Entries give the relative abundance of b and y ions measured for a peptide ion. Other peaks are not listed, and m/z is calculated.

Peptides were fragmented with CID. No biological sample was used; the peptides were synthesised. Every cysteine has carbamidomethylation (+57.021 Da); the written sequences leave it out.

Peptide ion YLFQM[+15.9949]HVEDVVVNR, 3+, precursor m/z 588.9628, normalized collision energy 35
277.155 90 b2+
289.162 10 y2+
388.230 60 y3+
424.223 20 b3+
468.226 20 b7++
487.299 80 y4+
532.747 30 b8++
533.786 20 y9++
607.303 40 y10++
639.795 50 b10++
671.333 60 y11++
689.329 30 b11++
701.394 40 y6+
744.867 999 y12++
801.409 80 y13++
830.437 40 y7+

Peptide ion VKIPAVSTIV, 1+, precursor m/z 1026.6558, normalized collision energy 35
438.307 40 b4+
509.345 50 b5+
608.413 120 b6+
686.408 250 y7+
695.445 50 b7+
796.493 200 b8+
799.492 70 y8+
909.577 999 b9+
927.587 30 y9+

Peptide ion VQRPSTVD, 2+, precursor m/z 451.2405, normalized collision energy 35
134.045 10 y1+
228.134 60 b2+
233.113 100 y2+
241.148 30 b4++
335.188 30 b6++
337.677 20 y6++
384.235 999 b3+
401.706 60 y7++
421.193 70 y4+
518.246 420 y5+
568.320 30 b5+
669.368 160 b6+
674.347 250 y6+
768.436 100 b7+
802.405 10 y7+

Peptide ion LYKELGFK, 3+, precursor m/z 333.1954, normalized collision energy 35
147.113 20 y1+
232.647 20 y4++
267.650 20 b4++
277.155 50 b2+
294.181 20 y2+
324.192 50 b5++
351.203 150 y3+
352.703 90 b6++
361.216 260 y6++
405.250 70 b3+
442.747 999 y7++
464.287 50 y4+
534.292 20 b4+
593.329 40 y5+

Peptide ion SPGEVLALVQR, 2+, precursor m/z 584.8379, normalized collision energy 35
175.119 50 y1+
185.092 60 b2+
242.114 70 b3+
303.178 170 y2+
371.156 300 b4+
399.763 20 y7++
402.246 400 y3+
464.285 20 y8++
470.225 430 b5+
492.795 50 y9++
515.330 470 y4+
541.322 280 y10++
654.346 190 b7+
699.451 999 y6+
767.430 200 b8+
798.520 649 y7+
866.498 150 b9+
927.562 80 y8+
984.584 190 y9+
994.557 100 b10+
1081.636 20 y10+

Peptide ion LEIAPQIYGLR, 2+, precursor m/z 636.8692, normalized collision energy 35
243.134 200 b2+
345.224 50 y3+
356.218 150 b3+
423.745 220 y7++
427.255 210 b4+
459.264 40 y8++
508.288 90 y4+
515.806 130 y9++
580.327 10 y10++
621.372 30 y5+
652.366 10 b6+
749.430 20 y6+
765.451 50 b7+
846.483 999 y7+
917.520 310 y8+
928.514 40 b8+
1030.604 260 y9+
1098.619 20 b10+